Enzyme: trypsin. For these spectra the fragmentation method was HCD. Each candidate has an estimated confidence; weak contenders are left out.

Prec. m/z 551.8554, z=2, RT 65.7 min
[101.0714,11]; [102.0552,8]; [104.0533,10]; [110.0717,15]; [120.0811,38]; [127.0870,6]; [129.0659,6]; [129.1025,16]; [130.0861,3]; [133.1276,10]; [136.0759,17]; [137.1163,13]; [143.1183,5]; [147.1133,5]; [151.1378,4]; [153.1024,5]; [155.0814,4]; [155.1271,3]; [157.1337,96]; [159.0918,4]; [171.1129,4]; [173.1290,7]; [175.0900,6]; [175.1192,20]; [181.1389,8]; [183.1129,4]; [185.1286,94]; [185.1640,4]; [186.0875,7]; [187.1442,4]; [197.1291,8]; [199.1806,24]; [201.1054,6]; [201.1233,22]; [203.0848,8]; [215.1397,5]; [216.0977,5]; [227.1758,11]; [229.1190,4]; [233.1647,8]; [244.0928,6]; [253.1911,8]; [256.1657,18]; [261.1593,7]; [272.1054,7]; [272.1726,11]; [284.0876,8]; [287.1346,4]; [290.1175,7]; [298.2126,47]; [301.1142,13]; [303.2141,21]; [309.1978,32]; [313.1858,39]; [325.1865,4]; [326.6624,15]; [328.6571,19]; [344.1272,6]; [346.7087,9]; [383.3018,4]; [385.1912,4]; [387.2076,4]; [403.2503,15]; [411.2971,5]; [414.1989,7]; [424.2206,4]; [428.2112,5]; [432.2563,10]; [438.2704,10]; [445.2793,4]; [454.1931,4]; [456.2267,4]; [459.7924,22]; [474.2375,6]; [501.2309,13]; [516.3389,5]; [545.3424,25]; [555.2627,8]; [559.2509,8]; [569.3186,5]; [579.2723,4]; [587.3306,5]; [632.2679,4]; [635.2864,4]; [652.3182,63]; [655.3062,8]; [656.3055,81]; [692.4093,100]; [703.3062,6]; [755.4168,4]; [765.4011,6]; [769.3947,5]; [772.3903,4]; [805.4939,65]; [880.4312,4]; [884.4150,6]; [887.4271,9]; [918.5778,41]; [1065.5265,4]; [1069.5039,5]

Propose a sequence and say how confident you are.
ALLIFLEKR [confident, 99%]

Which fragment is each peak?
102.06 = imm. E, 120.08 = imm. F, 157.13 = a2, 175.12 = y1, 185.13 = b2, 199.18 = int LL-CO, 227.18 = int LL, 233.16 = int IF-CO, 261.16 = int IF, 298.21 = b3, 303.21 = y2, 346.71 = y5^2+, 383.30 = a4, 403.25 = y6^2+, 411.30 = b4, 432.26 = y3, 459.79 = y7^2+, 516.34 = y8^2+, 545.34 = y4, 692.41 = y5, 805.49 = y6, 918.58 = y7

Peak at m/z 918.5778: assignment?
For m/z 918.5778, the assignment is y7: the last 7 residues (LIFLEKR), charge 1+.

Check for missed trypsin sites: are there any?
Yes, 1: after K8.

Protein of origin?
Chaperone Ric-8A (RIC8A, Q9NPQ8), residues 312 to 320.

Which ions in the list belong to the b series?
b2, b3 and b4.